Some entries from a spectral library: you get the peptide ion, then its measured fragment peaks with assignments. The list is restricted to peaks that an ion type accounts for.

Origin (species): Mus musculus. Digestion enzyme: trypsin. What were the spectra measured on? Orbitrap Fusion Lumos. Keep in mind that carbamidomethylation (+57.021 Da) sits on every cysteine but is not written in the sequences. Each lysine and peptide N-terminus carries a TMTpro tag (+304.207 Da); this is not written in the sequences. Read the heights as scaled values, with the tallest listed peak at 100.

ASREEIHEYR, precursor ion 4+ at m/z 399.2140
102.055; 10% <imm E> | 110.072; 100% <imm H> | 112.088; 5% <imm R-NH3> | 136.076; 15% <imm Y> | 157.110; 2% <y1-H2O> | 158.093; 10% <y1-NH3> | 175.120; 32% <y1> | 239.115; 2% <internal-HE-CO> | 251.151; 2% <internal-IH> | 267.110; 4% <internal-HE> |
302.647; 17% <y4^2> | 305.216; 13% <cleaved tag> | 310.198; 4% <b3^2> | 321.158; 5% <y2-NH3> | 338.184; 28% <y2> | 348.259; 2% <a1> | 374.718; 5% <b4^2> | 376.253; 4% <b1> | 439.240; 46% <b5^2> | 449.212; 6% <y3-H2O> |
450.204; 1% <y3-NH3> | 467.227; 28% <y3> | 495.783; 7% <b6^2> | 502.229; 2% <internal-SREE> | 557.771; 2% <y8-NH3^2> | 587.263; 2% <y4-NH3> | 604.287; 16% <y4> | 609.798; 5% <y9^2> | 717.369; 2% <y5> | 731.407; 2% <b4-NH3> |
846.417; 1% <y6> | 975.453; 2% <y7>
Conf.: confident, 99%

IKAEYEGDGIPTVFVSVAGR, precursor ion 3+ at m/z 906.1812
112.088; 6% <imm R-NH3> | 120.081; 15% <imm F> | 136.077; 7% <imm Y> | 158.093; 6% <y1-NH3> | 175.120; 21% <y1> | 215.115; 3% <y2-NH3> | 232.142; 6% <y2> | 268.167; 4% <internal-GIP> | 280.166; 14% <internal-PTV-H2O> | 286.152; 5% <y3-NH3> |
298.178; 10% <internal-PTV> | 303.179; 6% <y3> | 305.215; 18% <cleaved tag> | 390.303; 15% <a1> | 402.248; 5% <y4> | 418.302; 25% <b1> | 425.807; 6% <b2^2> | 445.245; 8% <internal-PTVF> | 461.324; 4% <b3^2> | 489.280; 18% <y5> |
525.847; 19% <b4^2> | 588.351; 13% <y6> | 607.380; 8% <b5^2> | 607.877; 8% <b5^2+i> | 631.353; 4% <internal-PTVFVS> | 671.903; 9% <b6^2> | 672.403; 12% <b6^2+i> | 735.419; 24% <y7> | 757.930; 16% <b8^2> | 758.427; 27% <b8^2+i> |
786.432; 29% <b9^2> | 786.935; 53% <b9^2+i> | 834.484; 14% <y8> | 842.974; 14% <b10^2> | 843.476; 20% <b10^2+i> | 935.539; 10% <y9> | 936.538; 11% <y9+i> | 1015.561; 7% <y10-NH3> | 1032.589; 81% <y10> | 1033.591; 100% <y10+i> |
1202.696; 33% <y12> | 1317.726; 4% <y13> | 1374.755; 11% <y14>
Conf.: confident, 99%

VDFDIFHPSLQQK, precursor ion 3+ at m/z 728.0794
110.072; 100% <imm H> | 120.081; 49% <imm F> | 305.216; 32% <cleaved tag> | 404.286; 11% <b1> | 451.323; 31% <y1> | 707.435; 10% <y3> | 781.406; 46% <b4> | 894.497; 15% <b5> | 1041.566; 20% <b6>
Conf.: confident, 99%